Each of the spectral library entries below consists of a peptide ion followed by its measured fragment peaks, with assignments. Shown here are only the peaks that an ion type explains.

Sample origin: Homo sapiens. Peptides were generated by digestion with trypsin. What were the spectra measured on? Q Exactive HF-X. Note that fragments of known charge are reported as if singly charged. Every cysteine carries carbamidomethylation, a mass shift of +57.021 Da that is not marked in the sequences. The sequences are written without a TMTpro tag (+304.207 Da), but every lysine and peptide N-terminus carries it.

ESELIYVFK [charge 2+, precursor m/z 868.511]
120.081; I=30 (immonium F)
136.076; I=22 (immonium Y)
305.214; I=50 (whole tag)
330.166; I=5 (SEL internal)
406.263; I=8 (a1)
434.258; I=40 (b1)
451.320; I=83 (y1)
521.291; I=11 (b2)
598.390; I=52 (y2)
622.337; I=14 (a3)
632.323; I=4 (b3-H2O)
650.333; I=71 (b3)
697.458; I=30 (y3)
735.421; I=20 (a4)
745.406; I=5 (b4-H2O)
763.416; I=100 (b4)
848.507; I=8 (a5)
860.522; I=45 (y4)
876.502; I=84 (b5)
973.606; I=7 (y5)
1011.571; I=7 (a6)
1039.566; I=61 (b6)
1086.690; I=6 (y6)
1138.634; I=34 (b7)
1285.701; I=6 (b8)
1736.021; I=54 (precursor)
Match confidence: almost certain, 99%

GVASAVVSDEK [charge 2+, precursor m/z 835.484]
258.145; I=4 (VAS internal)
305.214; I=29 (whole tag)
329.181; I=5 (VASA internal)
334.241; I=2 (a1)
362.236; I=43 (b1)
433.310; I=25 (a2)
451.321; I=45 (y1)
461.305; I=52 (b2)
504.347; I=5 (a3)
532.343; I=44 (b3)
562.353; I=8 (y2-H2O)
580.364; I=55 (y2)
591.380; I=5 (a4)
601.364; I=5 (b4-H2O)
619.374; I=41 (b4)
662.417; I=11 (a5)
672.401; I=15 (b5-H2O)
690.412; I=72 (b5)
695.391; I=20 (y3)
761.485; I=11 (a6)
764.412; I=4 (y4-H2O)
782.423; I=56 (y4)
789.480; I=81 (b6)
860.554; I=4 (a7)
863.479; I=3 (y5-H2O)
881.491; I=38 (y5)
888.549; I=47 (b7)
957.571; I=2 (b8-H2O)
975.581; I=10 (b8)
980.560; I=19 (y6)
1051.597; I=11 (y7)
1072.597; I=3 (b9-H2O)
1090.607; I=30 (b9)
1120.621; I=2 (y8-H2O)
1138.629; I=14 (y8)
1191.657; I=4 (y9-H2O)
1209.667; I=16 (y9)
1219.650; I=11 (b10)
1308.733; I=3 (y10)
1669.962; I=100 (precursor)
Match confidence: almost certain, 99%

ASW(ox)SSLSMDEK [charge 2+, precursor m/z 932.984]
272.103; I=6 (SW(ox)-H2O internal)
290.114; I=6 (SW(ox) internal)
305.214; I=47 (whole tag)
348.257; I=34 (a1)
376.252; I=100 (b1)
435.289; I=17 (a2)
445.273; I=8 (b2-H2O)
451.320; I=60 (y1)
463.284; I=75 (b2)
562.353; I=11 (y2-H2O)
580.363; I=70 (y2)
637.363; I=5 (a3)
647.348; I=5 (b3-H2O)
665.359; I=20 (b3)
692.839; I=3 (y9-H2O²⁺)
695.390; I=38 (y3)
724.395; I=5 (a4)
734.381; I=4 (b4-H2O)
752.390; I=24 (b4)
811.428; I=11 (a5)
821.411; I=20 (b5-H2O)
826.431; I=28 (y4)
839.423; I=32 (b5)
895.451; I=4 (y5-H2O)
913.463; I=41 (y5)
923.980; I=10 (precursor-H2O²⁺)
924.516; I=9 (a6)
952.506; I=26 (b6)
1011.543; I=3 (a7)
1021.532; I=13 (b7-H2O)
1026.547; I=16 (y6)
1039.539; I=24 (b7)
1113.578; I=16 (y7)
1152.572; I=6 (b8-H2O)
1170.580; I=5 (b8)
1200.613; I=14 (y8)
1267.599; I=7 (b9-H2O)
1285.608; I=39 (b9)
1384.675; I=35 (y9-H2O)
1402.682; I=4 (y9)
1414.650; I=14 (b10)
1471.697; I=3 (y10-H2O)
1489.719; I=13 (y10)
1864.964; I=69 (precursor)
Match confidence: almost certain, 99%